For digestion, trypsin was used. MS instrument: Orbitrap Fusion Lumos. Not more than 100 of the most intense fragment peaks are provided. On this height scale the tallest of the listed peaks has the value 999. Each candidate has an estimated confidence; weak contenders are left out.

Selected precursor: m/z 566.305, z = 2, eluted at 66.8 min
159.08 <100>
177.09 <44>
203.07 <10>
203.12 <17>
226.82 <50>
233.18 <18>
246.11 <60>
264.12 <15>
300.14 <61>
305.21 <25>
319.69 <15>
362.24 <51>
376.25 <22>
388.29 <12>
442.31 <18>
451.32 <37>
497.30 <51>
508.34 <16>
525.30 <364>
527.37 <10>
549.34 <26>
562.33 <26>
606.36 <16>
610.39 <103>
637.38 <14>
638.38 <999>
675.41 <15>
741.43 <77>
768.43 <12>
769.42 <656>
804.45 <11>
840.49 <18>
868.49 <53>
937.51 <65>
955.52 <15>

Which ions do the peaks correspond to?
177.09: y2 +AS | 264.12: y3 +S | 362.24: b1 +[TMTpro]-G | 525.30: b2 +Y | 638.38: b3 +L | 769.42: b4 +M | 868.49: b5 +V | 955.52: b6 +S | 159.08: y2-H2O | 246.11: y3-H2O | 937.51: b6-H2O | 497.30: a2 | 610.39: a3 | 741.43: a4 | 840.49: a5 | 305.21: tag ion

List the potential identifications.
#1 [TMTpro]-GYLMVSAS, probability 0.99